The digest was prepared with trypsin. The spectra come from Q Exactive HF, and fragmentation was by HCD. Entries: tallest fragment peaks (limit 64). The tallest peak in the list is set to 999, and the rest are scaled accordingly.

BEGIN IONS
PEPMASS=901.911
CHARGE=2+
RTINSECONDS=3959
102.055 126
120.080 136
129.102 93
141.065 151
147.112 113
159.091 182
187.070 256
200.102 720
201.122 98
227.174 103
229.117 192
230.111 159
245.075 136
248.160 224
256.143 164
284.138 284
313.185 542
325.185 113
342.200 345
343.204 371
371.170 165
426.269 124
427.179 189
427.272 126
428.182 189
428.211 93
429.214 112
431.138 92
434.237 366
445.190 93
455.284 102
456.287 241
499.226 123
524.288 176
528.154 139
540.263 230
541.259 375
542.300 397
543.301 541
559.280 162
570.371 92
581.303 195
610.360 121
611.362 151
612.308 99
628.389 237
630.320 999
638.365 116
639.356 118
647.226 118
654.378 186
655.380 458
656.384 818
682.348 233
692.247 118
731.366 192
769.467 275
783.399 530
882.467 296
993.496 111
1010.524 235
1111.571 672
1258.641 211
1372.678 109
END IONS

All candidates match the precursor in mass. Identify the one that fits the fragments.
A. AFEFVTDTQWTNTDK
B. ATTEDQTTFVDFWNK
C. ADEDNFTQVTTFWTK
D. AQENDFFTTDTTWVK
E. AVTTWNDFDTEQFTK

Answer C: ADEDNFTQVTTFWTK.

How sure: 99%
Labelled peaks:
| m/z | ion |
|---|---|
| 102.055 | Imm-E |
| 120.080 | Imm-F |
| 129.102 | y(1)-H2O |
| 147.112 | y(1) |
| 159.091 | Imm-W |
| 187.070 | b(2) |
| 248.160 | y(2) |
| 431.138 | b(4) |
| 434.237 | y(3) |
| 528.154 | b(5)-NH3 |
| 581.303 | y(4) |
| 682.348 | y(5) |
| 692.247 | b(6) |
| 783.399 | y(6) |
| 882.467 | y(7) |
| 993.496 | y(8)-NH3 |
| 1010.524 | y(8) |
| 1111.571 | y(9) |
| 1258.641 | y(10) |
| 1372.678 | y(11) |